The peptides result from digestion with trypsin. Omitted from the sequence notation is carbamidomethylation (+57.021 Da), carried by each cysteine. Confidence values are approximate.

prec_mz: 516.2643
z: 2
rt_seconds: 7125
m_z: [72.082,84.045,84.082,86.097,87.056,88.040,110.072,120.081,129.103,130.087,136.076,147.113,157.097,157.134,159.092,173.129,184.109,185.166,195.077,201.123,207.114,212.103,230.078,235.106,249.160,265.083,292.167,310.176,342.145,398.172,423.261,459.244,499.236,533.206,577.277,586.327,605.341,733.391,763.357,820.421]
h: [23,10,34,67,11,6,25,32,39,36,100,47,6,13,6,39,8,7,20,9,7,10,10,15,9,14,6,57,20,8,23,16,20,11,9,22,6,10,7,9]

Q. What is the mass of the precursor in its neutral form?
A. 1030.514 Da. Working: subtract the proton mass 1.00728 from the m/z, then multiply by 2.

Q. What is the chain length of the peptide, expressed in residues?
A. The peptide has 8 residues.

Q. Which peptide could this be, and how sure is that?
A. NPSFYLYK
Estimated probability: 99%

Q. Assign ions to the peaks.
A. 147.113 = y_1; 310.176 = y_2; 423.261 = y_3; 586.327 = y_4; 733.391 = y_5; 820.421 = y_6; 459.244 = y_7 2+; 212.103 = b_2; 129.103 = y_1-H2O; 130.087 = y_1-NH3; 292.167 = y_2-H2O; 195.077 = b_2-NH3; 87.056 = a_1; 184.109 = a_2; 207.114 = int SF-CO; 235.106 = int SF; 398.172 = int SFY; 84.082 = imm(K-NH3); 86.097 = imm(L/I); 120.081 = imm(F); 136.076 = imm(Y)

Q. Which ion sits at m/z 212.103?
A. You are looking at b_2 at m/z 212.103, which corresponds to the first 2 residues (NP), charge 1+.

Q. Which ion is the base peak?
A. m/z 136.076 is assigned as imm(Y), that is, the immonium ion of tyrosine.

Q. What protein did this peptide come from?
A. Cytotoxicity-associated immunodominant antigen (cagA, P80200, Helicobacter pylori), residues 370 to 377 (other genes whose proteins hold it: 13).